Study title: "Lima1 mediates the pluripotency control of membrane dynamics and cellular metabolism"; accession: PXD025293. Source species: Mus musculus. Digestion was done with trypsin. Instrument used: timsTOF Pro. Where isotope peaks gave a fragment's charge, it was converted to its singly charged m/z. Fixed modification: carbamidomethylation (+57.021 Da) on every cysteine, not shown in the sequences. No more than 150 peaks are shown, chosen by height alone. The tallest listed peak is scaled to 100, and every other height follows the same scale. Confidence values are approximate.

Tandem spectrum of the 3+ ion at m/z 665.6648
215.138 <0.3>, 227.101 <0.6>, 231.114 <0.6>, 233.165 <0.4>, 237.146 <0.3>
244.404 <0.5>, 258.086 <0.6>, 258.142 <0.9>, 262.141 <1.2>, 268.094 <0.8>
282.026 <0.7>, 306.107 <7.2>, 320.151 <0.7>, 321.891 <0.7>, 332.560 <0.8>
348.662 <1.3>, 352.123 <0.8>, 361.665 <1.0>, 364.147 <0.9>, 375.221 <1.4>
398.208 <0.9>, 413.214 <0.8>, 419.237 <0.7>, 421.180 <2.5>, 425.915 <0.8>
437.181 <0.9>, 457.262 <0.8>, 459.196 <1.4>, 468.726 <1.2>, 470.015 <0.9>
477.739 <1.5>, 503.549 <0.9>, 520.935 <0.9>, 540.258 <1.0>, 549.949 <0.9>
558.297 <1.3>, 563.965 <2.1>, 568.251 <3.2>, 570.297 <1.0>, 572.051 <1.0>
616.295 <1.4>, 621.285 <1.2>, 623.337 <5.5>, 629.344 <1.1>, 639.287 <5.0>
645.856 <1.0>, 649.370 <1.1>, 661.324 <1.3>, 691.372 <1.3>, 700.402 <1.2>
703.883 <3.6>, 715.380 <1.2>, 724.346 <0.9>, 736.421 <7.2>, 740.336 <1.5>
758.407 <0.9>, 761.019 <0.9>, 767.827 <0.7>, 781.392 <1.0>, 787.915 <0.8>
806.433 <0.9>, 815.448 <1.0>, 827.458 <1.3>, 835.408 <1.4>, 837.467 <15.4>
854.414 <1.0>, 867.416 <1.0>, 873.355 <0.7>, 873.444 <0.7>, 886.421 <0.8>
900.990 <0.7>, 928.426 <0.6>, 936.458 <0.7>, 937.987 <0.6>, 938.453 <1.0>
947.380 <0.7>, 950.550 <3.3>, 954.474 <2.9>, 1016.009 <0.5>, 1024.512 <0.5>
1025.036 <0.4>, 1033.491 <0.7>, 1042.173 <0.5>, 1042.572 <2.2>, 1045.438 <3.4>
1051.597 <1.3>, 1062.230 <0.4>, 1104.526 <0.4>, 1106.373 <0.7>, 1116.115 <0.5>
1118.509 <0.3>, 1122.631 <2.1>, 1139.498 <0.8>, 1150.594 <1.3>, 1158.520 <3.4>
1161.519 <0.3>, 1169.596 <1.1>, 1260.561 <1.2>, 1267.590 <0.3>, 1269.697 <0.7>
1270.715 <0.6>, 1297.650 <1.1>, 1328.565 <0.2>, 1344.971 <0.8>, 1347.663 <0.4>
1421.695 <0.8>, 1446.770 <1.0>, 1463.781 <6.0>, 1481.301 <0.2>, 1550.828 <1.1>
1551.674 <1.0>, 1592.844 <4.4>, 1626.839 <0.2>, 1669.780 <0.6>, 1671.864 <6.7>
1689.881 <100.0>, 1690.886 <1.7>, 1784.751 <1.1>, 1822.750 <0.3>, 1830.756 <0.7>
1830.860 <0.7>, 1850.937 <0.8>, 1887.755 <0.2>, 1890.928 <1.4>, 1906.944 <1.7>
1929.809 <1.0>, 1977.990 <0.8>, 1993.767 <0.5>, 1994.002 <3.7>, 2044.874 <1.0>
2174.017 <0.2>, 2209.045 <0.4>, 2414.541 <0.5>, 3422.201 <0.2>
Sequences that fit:
  SW[+31.9898]PEGHFATITLTFIDK (0.90)
Monoisotopic mass: 1993.9785 Da
Precursor error: -3.0 ppm
Bond coverage: 13 of 16
From protein: Activator of 90 kDa heat shock protein ATPase homolog 1 (Ahsa1, Q8BK64)
Position in protein: 278-294
Species: Mus musculus
Neutral mass: 1993.973 Da
Residues whose order the peaks leave open: P3-E4, T13-F14, D16-K17
Interpreted peaks:
215.138: int(TI)
227.101: int(PE)
262.141: y2
306.107: b2
375.221: y3
419.237: y7²⁺
421.180: int(PEGH)
437.181: b7²⁺
563.965: y15³⁺
568.251: int(PEGHF)
621.285: b11-H2O²⁺
623.337: y5
639.287: int(PEGHFA)
703.883: y12²⁺
736.421: y6
787.915: y14-H2O²⁺
837.467: y7
867.416: b15²⁺
873.355: b7
950.550: y8
954.474: y16²⁺
1045.438: b9
1051.597: y9
1122.631: y10
1158.520: b10
1269.697: y11
1446.770: y13-NH3
1463.781: y13
1671.864: y15-H2O
1689.881: y15
1690.886: y15 13C
1830.860: b16-H2O
1890.928: y16-NH3